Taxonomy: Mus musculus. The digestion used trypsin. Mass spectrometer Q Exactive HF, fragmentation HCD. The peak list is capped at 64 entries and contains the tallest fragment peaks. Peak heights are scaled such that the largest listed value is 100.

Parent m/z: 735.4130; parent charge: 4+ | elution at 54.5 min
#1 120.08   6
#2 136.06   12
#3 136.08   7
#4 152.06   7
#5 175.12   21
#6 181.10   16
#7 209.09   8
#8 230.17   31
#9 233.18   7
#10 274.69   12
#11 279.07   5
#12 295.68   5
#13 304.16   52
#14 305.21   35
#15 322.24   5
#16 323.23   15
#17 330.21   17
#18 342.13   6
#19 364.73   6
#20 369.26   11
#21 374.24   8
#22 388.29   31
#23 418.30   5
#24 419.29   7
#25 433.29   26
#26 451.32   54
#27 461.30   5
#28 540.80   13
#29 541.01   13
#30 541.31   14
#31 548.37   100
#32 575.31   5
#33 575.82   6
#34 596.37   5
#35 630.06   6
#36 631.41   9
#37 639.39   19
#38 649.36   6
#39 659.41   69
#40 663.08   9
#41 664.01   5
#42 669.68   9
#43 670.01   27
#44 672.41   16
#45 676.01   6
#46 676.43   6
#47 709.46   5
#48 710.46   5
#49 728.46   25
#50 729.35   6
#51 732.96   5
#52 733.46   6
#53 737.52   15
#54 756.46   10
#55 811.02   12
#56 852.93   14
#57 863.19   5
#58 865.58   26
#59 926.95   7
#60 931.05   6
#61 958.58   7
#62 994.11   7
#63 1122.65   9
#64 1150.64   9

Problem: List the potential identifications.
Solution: [+304.2071]-K[+304.2071]QPPK[+304.2071]EPS[+79.9663]EVPT[+79.9663]PK[+304.2071], probability 99%

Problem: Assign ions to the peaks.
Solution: [(274.69, "y2^2+"), (305.21, "whole tag"), (364.73, "y4-H3PO4^2+"), (369.26, "b1^2+"), (433.29, "b2^2+"), (451.32, "y1"), (541.01, "b6^3+"), (548.37, "y2"), (631.41, "y3-H3PO4"), (659.41, "int. PK[+304.2071]E"), (728.46, "y4-H3PO4"), (737.52, "b1"), (756.46, "int. PPK[+304.2071]E"), (811.02, "b6^2+"), (865.58, "b2"), (958.58, "b9-H3PO4^2+")]

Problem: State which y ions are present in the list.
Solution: y1 and y2.

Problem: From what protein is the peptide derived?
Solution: High mobility group protein HMG-I/HMG-Y (Q3TVP0), residues 31 to 44 (shared; other genes: 1).

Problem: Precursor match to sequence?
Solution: Calculated m/z: 735.4104; error: +3.6 ppm.